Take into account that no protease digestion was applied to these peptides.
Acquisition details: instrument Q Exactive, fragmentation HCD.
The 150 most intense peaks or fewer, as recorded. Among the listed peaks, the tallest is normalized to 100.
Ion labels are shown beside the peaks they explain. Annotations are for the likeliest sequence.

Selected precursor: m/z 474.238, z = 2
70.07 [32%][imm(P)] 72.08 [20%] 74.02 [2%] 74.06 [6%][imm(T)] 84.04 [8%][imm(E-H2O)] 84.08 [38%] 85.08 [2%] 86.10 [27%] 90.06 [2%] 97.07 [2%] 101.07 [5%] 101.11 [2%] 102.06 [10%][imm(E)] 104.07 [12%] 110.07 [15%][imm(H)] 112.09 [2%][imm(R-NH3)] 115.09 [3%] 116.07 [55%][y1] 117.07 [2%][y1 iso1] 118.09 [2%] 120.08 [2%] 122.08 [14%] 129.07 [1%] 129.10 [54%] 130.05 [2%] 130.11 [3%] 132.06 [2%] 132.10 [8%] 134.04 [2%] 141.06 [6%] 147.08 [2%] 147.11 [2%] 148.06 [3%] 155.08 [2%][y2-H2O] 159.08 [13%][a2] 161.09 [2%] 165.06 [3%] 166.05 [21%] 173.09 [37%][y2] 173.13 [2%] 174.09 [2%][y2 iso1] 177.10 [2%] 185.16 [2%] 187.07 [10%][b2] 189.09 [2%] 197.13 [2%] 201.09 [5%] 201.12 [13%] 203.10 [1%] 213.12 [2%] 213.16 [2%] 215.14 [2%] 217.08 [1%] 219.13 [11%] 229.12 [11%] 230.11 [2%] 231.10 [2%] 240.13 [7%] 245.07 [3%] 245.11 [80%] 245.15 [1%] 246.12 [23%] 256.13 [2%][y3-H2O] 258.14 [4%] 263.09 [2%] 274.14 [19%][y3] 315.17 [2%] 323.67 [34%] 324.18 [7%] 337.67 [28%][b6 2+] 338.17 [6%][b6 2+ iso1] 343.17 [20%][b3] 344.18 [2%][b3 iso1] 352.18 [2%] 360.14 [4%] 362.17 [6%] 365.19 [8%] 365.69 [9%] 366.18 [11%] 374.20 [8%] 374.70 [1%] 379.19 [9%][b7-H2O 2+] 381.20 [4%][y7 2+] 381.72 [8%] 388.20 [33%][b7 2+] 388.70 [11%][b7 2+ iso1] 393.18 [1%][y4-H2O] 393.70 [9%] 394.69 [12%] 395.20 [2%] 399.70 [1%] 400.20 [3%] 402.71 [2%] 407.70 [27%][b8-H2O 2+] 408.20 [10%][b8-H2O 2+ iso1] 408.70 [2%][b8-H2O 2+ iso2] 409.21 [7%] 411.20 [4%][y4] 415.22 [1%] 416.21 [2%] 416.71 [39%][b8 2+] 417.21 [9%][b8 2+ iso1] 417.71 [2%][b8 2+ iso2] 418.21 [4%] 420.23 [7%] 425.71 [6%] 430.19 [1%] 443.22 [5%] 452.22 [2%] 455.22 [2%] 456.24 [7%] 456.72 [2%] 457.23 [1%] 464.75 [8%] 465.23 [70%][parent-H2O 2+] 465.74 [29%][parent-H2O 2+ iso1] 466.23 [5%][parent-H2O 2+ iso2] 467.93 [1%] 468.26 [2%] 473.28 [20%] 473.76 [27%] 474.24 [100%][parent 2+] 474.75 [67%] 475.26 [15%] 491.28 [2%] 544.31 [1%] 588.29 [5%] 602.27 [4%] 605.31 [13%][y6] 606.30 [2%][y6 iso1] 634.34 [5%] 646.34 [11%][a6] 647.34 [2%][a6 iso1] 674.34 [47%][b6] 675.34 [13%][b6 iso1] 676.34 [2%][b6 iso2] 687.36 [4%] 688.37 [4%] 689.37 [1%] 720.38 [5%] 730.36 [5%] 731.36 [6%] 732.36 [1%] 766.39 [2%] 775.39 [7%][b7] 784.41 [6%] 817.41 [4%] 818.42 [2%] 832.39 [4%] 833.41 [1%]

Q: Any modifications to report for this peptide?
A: The answer is no.

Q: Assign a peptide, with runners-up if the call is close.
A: GERPPHTGP
Posterior probability: 0.99
Other possibilities: none

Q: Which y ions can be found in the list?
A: y1, y2, y3, y4, y6 and y7.